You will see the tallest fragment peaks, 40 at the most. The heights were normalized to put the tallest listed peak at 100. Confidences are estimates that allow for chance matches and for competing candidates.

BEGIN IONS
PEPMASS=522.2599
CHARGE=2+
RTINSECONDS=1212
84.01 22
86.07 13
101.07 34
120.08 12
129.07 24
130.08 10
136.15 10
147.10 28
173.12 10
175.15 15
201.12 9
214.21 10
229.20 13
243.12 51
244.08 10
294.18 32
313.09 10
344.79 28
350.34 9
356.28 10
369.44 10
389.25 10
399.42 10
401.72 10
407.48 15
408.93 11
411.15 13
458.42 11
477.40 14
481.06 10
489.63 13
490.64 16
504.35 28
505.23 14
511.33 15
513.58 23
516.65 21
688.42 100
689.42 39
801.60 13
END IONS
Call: GGQLPSDVDR
Match confidence: high
PTMs: none | Monoisotopic mass: 1042.5043 Da | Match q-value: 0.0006 | Observed mass: 1042.505 Da | Stretches of unproven order: G1-Q3, P5-S6, V8-D9
Peak labels:
- 175.15: y1
- 389.25: y3
- 504.35: y4
- 688.42: y6
- 344.79: y6^2+
- 801.60: y7
- 243.12: b3
- 356.28: b4
- 513.58: precursor-H2O^2+
- 86.07: immonium L/I
- 689.42: y6 isotope

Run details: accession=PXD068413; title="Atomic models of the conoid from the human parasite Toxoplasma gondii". The biological material was derived from Toxoplasma gondii. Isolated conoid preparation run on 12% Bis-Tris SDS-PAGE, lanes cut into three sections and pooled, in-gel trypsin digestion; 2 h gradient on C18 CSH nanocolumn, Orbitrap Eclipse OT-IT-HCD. The digestion used trypsin. Instrument used: Orbitrap Eclipse. Fragment m/z values are accurate only to about 0.5.